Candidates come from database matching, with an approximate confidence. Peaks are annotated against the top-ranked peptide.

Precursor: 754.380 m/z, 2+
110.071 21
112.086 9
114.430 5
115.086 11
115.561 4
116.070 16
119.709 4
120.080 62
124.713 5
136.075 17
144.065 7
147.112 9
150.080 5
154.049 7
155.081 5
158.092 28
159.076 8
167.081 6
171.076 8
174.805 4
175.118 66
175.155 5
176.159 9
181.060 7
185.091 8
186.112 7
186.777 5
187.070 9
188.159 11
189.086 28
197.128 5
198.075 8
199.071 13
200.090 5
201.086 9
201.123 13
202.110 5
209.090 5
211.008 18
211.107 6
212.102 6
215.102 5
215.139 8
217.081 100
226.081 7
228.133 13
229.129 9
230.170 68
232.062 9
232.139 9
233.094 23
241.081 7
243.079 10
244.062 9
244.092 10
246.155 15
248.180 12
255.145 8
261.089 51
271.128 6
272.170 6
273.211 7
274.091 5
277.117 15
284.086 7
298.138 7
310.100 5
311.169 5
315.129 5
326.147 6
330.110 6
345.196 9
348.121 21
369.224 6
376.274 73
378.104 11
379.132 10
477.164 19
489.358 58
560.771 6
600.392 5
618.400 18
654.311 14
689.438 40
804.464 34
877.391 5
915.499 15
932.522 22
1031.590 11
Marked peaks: 376.274 [y1 +K(+229.16)] | 489.358 [y2 +L] | 618.400 [y3 +E] | 689.438 [y4 +A] | 804.464 [y5 +D] | 932.522 [y6 +Q] | 1031.590 [y7 +V] | 217.081 [b2 +SE] | 348.121 [b3 +M] | 477.164 [b4 +E] | 600.392 [y3-H2O] | 915.499 [y6-NH3] | 199.071 [b2-H2O] | 330.110 [b3-H2O] | 189.086 [a2] | 315.129 [internal QDA] | 230.170 [intact tag]
Putative IDs:
  SEMEVQDAELK(+229.16) (very strong, 99%)
Modifications: a TMT 6/10/11-plex tag on K11; Elemental formula: C60[13C]4H107N14[15N]O24S; Monoisotopic mass: 1506.7439 Da; Matched intensity: 41%; Bonds covered: 9 of 10; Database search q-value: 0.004; Source protein: Proliferation-associated protein 2G4 (PA2G4, Q9UQ80); Residues: 345-355

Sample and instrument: Origin (species): Homo sapiens. Recorded for this sample: strain: KKU-100; material: biliary tract cancer cells; extract: whole proteome. Proteins were cut into peptides with trypsin. Instrument of acquisition: Q Exactive.